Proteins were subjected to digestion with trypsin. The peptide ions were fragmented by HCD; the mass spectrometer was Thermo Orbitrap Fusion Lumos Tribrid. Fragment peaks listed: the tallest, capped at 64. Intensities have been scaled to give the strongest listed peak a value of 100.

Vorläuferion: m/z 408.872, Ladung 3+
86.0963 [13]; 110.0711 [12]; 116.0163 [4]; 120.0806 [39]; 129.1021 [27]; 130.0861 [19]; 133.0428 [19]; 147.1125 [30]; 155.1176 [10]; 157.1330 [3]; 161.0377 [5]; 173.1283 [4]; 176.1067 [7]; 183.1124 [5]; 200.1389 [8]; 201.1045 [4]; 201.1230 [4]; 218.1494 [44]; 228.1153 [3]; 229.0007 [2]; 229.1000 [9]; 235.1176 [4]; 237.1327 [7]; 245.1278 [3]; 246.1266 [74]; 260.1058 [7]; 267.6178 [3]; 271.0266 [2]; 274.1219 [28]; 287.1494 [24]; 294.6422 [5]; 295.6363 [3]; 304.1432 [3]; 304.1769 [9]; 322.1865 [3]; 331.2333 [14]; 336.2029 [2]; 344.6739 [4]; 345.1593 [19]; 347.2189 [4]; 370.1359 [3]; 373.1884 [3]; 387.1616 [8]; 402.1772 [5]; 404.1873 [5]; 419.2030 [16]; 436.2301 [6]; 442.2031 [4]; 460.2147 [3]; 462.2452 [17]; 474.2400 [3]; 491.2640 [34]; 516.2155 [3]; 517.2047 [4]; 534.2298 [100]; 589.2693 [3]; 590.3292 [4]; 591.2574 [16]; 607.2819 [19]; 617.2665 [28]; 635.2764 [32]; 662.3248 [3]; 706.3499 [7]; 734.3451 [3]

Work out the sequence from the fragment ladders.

Precursor: m/z 408.872; charge: 3+; neutral mass: 1223.594 Da.

y ladder (C-terminus first), start = water + proton (19.018):
y1 147.1125: +128.0947 = K
y2 218.1494: +71.0369 = A
y3 331.2333: +113.0839 = L/I
y4 491.2640: +160.0307 = C(+57.02)
y5 590.3292: +99.0652 = V
Difference between MH+ and the last y ion: 634.27 = a stretch of undetermined residues

Stepping through the b ions from the N-terminus, beginning from a proton (1.007):
b2 304.1769: +303.1696 = possibly F + R (order not shown)
b3 419.2030: +115.0261 = D
b4 534.2298: +115.0268 = D
b5 635.2764: +101.0466 = T
b6 734.3451: +99.0687 = V

Reading, N- to C-terminus: [303.1696 Da]DDTVC(cam)LAK (unresolved stretches are given as masses). L is written for L/I.

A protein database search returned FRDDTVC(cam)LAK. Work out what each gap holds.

303.1696 = FR (calculated 303.170)
Its calculated mass is 1223.597 Da, and the precursor gives 1223.594.

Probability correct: 0.99
Fragment annotation:
534.2298  b4
246.1266  int(C(cam)L-CO)
218.1494  y2
120.0806  imm(F)
491.2640  y4
635.2764  b5
147.1125  y1
617.2665  b5-H2O
274.1219  int(C(cam)L)
129.1021  y1-H2O
287.1494  b2-NH3
130.0861  y1-NH3
607.2819  a5
345.1593  int(C(cam)LA)
133.0428  imm(C(cam))
419.2030  b3
331.2333  y3
86.0963  imm(L/I)
304.1769  b2
387.1616  int(RDD)
200.1389  y2-H2O
706.3499  a6
260.1058  int(VC(cam))
402.1772  b3-NH3
517.2047  b4-NH3
201.1230  y2-NH3
590.3292  y5
474.2400  y4-NH3
516.2155  b4-H2O
373.1884  int(VC(cam)L)
734.3451  b6
267.6178  b4++